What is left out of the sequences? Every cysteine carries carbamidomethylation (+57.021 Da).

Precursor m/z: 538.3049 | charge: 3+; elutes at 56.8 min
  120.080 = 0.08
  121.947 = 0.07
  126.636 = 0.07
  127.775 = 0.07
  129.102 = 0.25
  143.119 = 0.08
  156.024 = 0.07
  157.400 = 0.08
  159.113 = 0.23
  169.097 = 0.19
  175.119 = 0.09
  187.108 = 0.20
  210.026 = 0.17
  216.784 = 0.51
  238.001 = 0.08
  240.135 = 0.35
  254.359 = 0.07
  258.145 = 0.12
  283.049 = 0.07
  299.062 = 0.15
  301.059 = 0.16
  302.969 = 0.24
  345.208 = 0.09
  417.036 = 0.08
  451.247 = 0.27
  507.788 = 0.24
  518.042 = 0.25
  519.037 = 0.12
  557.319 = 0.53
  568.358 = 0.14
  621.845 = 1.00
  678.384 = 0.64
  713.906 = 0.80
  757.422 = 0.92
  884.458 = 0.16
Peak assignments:
175.119 → y1 +R
345.208 → y6(2+)
451.247 → y8(2+) +PD
507.788 → y9(2+) +L
557.319 → y10(2+) +V
621.845 → y11(2+) +E
678.384 → y12(2+) +L
713.906 → y13(2+) +A
757.422 → y14(2+) +S
187.108 → b2 +VS
258.145 → b3 +A
884.458 → y8-NH3
169.097 → b2-H2O
240.135 → b3-H2O
159.113 → a2
Peptide call: VSALEVLPDRVATSR 0.99
Mods: none | Calculated monoisotopic mass: 1611.8944 Da | Mass error: -1.0 ppm | Intensity explained: 67% | Bond coverage: 9 of 14 | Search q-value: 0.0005 | Source protein: Spindlin-1 (SPIN1, Q9Y657) | Location: 108-122 | Protein's organism: Homo sapiens | Precursor neutral mass: 1611.893 Da | Order taken from the database: P8-D9, R10-S14

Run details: Source organism: Homo sapiens. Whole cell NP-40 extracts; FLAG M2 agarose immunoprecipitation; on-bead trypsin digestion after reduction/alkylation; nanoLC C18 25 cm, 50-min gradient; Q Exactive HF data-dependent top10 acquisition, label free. Digest: trypsin. Spectra were acquired by HCD fragmentation; the instrument was Q Exactive HF.